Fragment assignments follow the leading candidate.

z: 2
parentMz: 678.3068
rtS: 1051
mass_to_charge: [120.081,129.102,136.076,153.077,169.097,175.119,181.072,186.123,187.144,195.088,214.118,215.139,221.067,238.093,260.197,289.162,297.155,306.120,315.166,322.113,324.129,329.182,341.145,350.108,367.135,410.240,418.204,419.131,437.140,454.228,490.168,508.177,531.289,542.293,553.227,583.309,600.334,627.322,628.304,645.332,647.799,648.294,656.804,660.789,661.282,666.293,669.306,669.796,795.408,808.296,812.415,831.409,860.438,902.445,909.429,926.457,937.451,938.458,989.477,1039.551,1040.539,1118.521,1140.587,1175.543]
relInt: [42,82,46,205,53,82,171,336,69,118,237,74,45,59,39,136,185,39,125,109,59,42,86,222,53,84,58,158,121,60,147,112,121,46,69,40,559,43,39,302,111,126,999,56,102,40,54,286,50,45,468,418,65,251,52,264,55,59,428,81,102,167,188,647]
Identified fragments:
y1: 175.119
y2: 289.162
y3: 418.204
y4: 531.289
y5: 645.332
y6: 831.409
y7: 902.445
y8: 989.477
y9: 1118.521
y10: 1175.543
b1: 181.072
b2: 238.093
b3: 367.135
y5-H2O: 627.322
y5-NH3: 628.304
b7-NH3: 808.296
a1: 153.077
precursor-H2O++: 669.306
precursor-NH3++: 669.796
Peptide candidates:
#1 [+43.0058]-HGESAWNLENR, 0.99
Modifications: carbamylation on the N-terminus; Elemental formula: C56H82N20O20; Monoisotopic mass: 1354.6014 Da; Precursor error: -1.8 ppm; Share of listed intensity explained: 36%; Measured neutral mass: 1354.599 Da; Order taken from the database: none

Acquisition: Taxonomy: Homo sapiens. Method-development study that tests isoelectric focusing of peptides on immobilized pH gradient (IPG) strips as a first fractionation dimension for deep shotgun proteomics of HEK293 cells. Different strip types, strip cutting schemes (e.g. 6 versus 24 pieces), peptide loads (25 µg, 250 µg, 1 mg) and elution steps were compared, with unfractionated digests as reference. Digestion enzyme: trypsin. Fragmented by HCD.